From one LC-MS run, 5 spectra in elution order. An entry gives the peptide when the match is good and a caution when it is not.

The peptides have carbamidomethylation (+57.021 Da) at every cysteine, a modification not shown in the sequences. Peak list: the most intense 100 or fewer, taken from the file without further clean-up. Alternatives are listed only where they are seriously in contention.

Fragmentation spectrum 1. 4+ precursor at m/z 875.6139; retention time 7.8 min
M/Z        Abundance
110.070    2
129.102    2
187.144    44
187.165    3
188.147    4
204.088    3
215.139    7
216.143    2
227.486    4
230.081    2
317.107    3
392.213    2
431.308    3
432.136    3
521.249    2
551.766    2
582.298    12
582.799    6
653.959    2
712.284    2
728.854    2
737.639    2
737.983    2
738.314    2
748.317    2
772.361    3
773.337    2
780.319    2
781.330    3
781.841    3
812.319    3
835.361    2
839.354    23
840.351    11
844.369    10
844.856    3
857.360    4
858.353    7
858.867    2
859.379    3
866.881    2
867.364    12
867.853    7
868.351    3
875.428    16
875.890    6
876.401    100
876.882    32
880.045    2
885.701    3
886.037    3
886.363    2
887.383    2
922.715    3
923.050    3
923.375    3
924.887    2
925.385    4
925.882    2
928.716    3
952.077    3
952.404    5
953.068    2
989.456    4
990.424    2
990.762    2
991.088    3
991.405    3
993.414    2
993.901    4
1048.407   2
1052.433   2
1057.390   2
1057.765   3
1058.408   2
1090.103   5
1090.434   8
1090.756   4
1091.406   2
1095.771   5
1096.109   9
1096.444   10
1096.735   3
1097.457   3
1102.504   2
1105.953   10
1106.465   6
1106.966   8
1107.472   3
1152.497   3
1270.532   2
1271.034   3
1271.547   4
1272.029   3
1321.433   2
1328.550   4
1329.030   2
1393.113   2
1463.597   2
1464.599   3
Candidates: {"TLNGGSDAQDSNQPQHN(deam)GDSNEESKDNHEASSK with an M+1 precursor": "85%"}
Mods: deamidation on N17
Protein: PC4 and SFRS1-interacting protein (PSIP1, Q8MJG1)
Matched peaks: 187.14 -> a2; 867.36 -> y16²⁺; 844.37 -> b9; 1105.95 -> y20²⁺; 215.14 -> b2; 858.35 -> y16-H2O²⁺; 952.40 -> y26³⁺+i; 188.15 -> a2+i; 925.39 -> y17²⁺+i; 886.04 -> y24³⁺+i; 885.70 -> y24³⁺; 772.36 -> y7; 991.09 -> y27³⁺+2i; 781.33 -> y14²⁺; 1271.03 -> y23²⁺+i; 317.11 -> int DSN; 952.08 -> y26³⁺; 780.32 -> y21³⁺; 925.88 -> y17²⁺+2i; 990.42 -> y27³⁺; 737.64 -> y20³⁺; 887.38 -> y8; 392.21 -> y4; 924.89 -> y17²⁺; 1270.53 -> y23²⁺; 858.87 -> y16-NH3²⁺; 1102.50 -> y10; 216.14 -> b2+i; 993.41 -> y18²⁺; 110.07 -> imm. H; 129.10 -> y1-H2O; 990.76 -> y27³⁺+i; 551.77 -> y10²⁺; 521.25 -> y5

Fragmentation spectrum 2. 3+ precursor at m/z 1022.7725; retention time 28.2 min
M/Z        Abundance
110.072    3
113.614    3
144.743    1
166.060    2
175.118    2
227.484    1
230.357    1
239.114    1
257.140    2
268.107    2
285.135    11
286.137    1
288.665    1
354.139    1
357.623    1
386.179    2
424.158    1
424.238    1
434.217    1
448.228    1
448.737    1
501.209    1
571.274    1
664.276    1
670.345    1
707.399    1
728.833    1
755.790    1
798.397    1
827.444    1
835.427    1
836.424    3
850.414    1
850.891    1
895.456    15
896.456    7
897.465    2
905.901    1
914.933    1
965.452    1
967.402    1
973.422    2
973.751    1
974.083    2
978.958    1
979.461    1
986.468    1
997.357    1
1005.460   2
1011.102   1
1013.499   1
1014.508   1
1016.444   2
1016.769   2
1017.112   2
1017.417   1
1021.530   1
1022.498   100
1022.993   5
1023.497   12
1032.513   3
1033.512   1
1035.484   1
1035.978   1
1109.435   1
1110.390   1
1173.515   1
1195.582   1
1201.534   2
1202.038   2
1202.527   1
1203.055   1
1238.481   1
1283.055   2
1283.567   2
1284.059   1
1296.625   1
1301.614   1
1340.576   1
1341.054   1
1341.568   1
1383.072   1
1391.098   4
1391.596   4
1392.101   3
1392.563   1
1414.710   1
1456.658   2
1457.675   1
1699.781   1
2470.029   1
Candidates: {"FHTDYGCDLEQGSVCTYHPGAVHCVR with an M+1 precursor": "99%"}
Mods: only the fixed ones
Protein: Sushi domain containing 2 (SUSD2, F1MSE7)
Matched peaks: 895.46 -> y8; 285.14 -> b2; 896.46 -> y8+i; 1391.60 -> y24²⁺+i; 1391.10 -> y24²⁺; 1032.51 -> y9; 110.07 -> imm. H; 1392.10 -> y24²⁺+2i; 1016.44 -> parent-H2O³⁺; 1202.04 -> y21²⁺+i; 175.12 -> y1; 1283.57 -> y22²⁺+i; 974.08 -> y25³⁺+2i; 257.14 -> a2; 386.18 -> b3; 1456.66 -> y12; 1283.06 -> y22²⁺; 897.47 -> y8+2i; 973.42 -> y25³⁺; 1201.53 -> y21²⁺; 1033.51 -> y9+i; 664.28 -> b5; 1109.44 -> b9; 798.40 -> y7; 1284.06 -> y22²⁺+2i; 1035.98 -> y18²⁺+i; 571.27 -> y4; 1296.63 -> y11; 501.21 -> b4; 286.14 -> b2+i; 1035.48 -> y18²⁺; 1238.48 -> b10; 1340.58 -> y23²⁺; 448.23 -> y8²⁺; 1017.42 -> b17²⁺; 728.83 -> y12²⁺; 670.35 -> y5; 973.75 -> y25³⁺+i; 978.96 -> y17²⁺; 905.90 -> y16-NH3²⁺; 1195.58 -> y10; 979.46 -> y17²⁺+i; 239.11 -> int HT; 1699.78 -> y15; 755.79 -> b13²⁺; 354.14 -> int HTD; 434.22 -> y3

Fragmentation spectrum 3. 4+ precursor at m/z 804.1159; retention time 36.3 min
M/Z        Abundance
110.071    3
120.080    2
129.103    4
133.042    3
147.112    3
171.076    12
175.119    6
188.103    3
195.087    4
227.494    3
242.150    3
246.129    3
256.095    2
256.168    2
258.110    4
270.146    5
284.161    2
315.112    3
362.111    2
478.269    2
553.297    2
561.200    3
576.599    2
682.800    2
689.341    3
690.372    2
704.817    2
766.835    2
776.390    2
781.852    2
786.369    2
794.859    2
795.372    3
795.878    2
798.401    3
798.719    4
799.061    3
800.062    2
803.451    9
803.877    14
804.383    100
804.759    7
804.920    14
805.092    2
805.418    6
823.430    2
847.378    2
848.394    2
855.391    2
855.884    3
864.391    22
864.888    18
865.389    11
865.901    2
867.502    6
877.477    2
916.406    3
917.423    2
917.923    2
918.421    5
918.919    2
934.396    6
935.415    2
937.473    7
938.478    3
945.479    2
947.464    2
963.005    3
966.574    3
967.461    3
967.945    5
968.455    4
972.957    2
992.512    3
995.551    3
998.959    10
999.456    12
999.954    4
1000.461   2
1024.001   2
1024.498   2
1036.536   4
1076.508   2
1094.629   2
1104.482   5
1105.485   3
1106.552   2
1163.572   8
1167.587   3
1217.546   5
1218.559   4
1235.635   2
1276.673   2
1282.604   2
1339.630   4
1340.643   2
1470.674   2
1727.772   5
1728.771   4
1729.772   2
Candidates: {"GHP(ox)GSP(ox)GPAGSP(ox)GLP(ox)GVP(ox)GSMGDMVNYDEIKR": "70%"}
Matched peaks: 864.39 -> y15²⁺; 864.89 -> y15²⁺+i; 999.46 -> y18²⁺+i; 865.39 -> y15²⁺+2i; 998.96 -> y18²⁺; 937.47 -> y7; 934.40 -> b11; 175.12 -> y1; 1727.77 -> y15; 1217.55 -> b14; 1104.48 -> b13; 270.15 -> int P(ox)GV; 195.09 -> b2; 999.95 -> y18²⁺+2i; 1339.63 -> y11; 1728.77 -> y15+i; 258.11 -> int P(ox)GS; 1218.56 -> b14+i; 1036.54 -> y8; 110.07 -> imm. H; 855.88 -> y15-NH3²⁺; 561.20 -> int P(ox)GSMGD; 938.48 -> y7+i; 916.41 -> b11-H2O; 1167.59 -> y9; 1105.49 -> b13+i; 1000.46 -> y18²⁺+3i; 823.43 -> y6; 284.16 -> int P(ox)GL; 1340.64 -> y11+i; 847.38 -> b10; 576.60 -> y15³⁺; 1470.67 -> y12; 553.30 -> int P(ox)GLP(ox)GV; 1282.60 -> y10; 1729.77 -> y15+2i; 855.39 -> y15-H2O²⁺

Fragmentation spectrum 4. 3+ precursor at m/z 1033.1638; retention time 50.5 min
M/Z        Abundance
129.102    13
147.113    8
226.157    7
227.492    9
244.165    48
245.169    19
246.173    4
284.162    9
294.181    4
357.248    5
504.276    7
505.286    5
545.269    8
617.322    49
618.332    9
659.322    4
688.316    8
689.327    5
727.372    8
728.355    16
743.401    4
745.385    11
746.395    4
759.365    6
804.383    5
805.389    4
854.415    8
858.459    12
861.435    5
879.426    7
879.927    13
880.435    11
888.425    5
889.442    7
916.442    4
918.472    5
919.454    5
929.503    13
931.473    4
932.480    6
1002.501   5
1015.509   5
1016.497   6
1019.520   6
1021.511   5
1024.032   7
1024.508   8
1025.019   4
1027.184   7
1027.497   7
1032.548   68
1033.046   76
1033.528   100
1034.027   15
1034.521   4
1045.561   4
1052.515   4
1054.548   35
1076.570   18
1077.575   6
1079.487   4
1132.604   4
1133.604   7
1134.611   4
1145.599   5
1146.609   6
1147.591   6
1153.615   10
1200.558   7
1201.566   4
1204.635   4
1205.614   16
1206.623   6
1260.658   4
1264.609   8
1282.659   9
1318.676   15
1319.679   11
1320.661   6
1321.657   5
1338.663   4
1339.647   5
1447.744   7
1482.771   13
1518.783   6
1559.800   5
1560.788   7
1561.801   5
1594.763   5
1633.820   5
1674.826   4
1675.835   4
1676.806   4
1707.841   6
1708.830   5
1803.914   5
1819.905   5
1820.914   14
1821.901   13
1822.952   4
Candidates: {"HANPPATSLYATN(deam)PPWIFTQEAPEEGTR with an M+1 precursor": "35%", "HANPPATSLYATNPPWIFTQEAPEEGTR with an M+2 precursor": "30%"}
Matched peaks, assuming the first: 879.93 -> y15²⁺+i; 880.44 -> y15²⁺+2i; 688.32 -> y6; 879.43 -> y15²⁺; 889.44 -> b9; 759.37 -> y7; 1339.65 -> b13; 1052.52 -> b10

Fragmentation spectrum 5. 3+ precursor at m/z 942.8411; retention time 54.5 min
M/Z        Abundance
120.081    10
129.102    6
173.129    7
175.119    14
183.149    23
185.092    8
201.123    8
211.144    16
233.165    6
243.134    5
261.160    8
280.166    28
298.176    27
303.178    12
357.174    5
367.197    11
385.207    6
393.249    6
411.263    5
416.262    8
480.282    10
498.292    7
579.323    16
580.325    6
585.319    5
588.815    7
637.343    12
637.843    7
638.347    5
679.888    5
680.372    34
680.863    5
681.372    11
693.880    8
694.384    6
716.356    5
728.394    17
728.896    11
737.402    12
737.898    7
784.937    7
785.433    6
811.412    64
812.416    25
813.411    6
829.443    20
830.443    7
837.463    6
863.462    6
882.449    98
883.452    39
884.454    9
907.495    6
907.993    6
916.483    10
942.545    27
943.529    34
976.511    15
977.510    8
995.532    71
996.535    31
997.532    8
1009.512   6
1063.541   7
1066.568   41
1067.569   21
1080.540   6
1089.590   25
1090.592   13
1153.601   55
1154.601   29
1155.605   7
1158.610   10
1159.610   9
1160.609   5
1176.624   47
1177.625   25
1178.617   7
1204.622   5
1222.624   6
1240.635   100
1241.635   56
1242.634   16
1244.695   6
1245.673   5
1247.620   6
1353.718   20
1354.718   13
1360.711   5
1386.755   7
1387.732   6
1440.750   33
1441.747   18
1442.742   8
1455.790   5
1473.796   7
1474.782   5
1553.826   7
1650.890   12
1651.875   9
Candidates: {"KSEKENIFLSPLSISSALAMTYLGAR": "75%"}
Matched peaks: 1240.64 -> y12; 882.45 -> y8; 995.53 -> y9; 811.41 -> y7; 1241.64 -> y12+i; 1153.60 -> y11; 1176.62 -> b10; 1066.57 -> y10; 883.45 -> y8+i; 680.37 -> y6; 1440.75 -> y14; 996.54 -> y9+i; 1154.60 -> y11+i; 280.17 -> int LSP-H2O; 298.18 -> int LSP; 812.42 -> y7+i; 1089.59 -> b9; 1177.63 -> b10+i; 183.15 -> int PL-CO; 1067.57 -> y10+i; 1353.72 -> y13; 829.44 -> b7; 1441.75 -> y14+i; 728.39 -> b13-H2O²⁺; 211.14 -> int PL; 579.32 -> y5; 1242.63 -> y12+2i; 976.51 -> b8; 175.12 -> y1; 1090.59 -> b9+i; 1354.72 -> y13+i; 637.34 -> b11²⁺; 737.40 -> b13²⁺; 303.18 -> y3; 1650.89 -> y16; 681.37 -> y6+i; 728.90 -> b13-H2O²⁺+i; 1158.61 -> b10-H2O; 916.48 -> b17²⁺; 120.08 -> imm. F; 1159.61 -> b10-H2O+i; 884.45 -> y8+2i; 693.88 -> b12²⁺; 201.12 -> int LS; 997.53 -> y9+2i; 977.51 -> b8+i; 416.26 -> y4; 185.09 -> int SP; 261.16 -> int IF; 1442.74 -> y14+2i; 1155.61 -> y11+2i; 173.13 -> int LS-CO; 1386.76 -> b12; 1473.80 -> b13; 637.84 -> b11²⁺+i; 737.90 -> b13²⁺+i; 498.29 -> int PLSIS; 588.82 -> b10²⁺; 830.44 -> b7+i; 784.94 -> b14-H2O²⁺; 1553.83 -> y15; 907.50 -> b17-H2O²⁺; 580.33 -> y5+i; 837.46 -> b15²⁺; 694.38 -> b12²⁺+i; 385.21 -> int SPLS; 233.17 -> int IF-CO; 785.43 -> b14-H2O²⁺+i; 907.99 -> b17-H2O²⁺+i; 1222.62 -> y12-H2O; 638.35 -> b11²⁺+2i; 411.26 -> int LSPL; 716.36 -> b6; 1160.61 -> b10-H2O+2i; 585.32 -> int PLSISS; 1455.79 -> b13-H2O; 357.17 -> int ENI

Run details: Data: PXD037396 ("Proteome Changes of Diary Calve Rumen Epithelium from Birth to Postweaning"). The sample material stems from Bos taurus. Rumen epithelium ground in liquid nitrogen, lysed in urea buffer, reduced, alkylated, acetone precipitated, trypsin digested and C18 desalted. Label-free nanoLC-MS/MS on a C18 column with a Q Exactive HF, data-dependent top-40 HCD. Conditions of this sample: strain: Holstein; material: rumen epithelium. Proteins were digested with trypsin. Spectra were acquired by HCD fragmentation; the instrument was Q Exactive HF.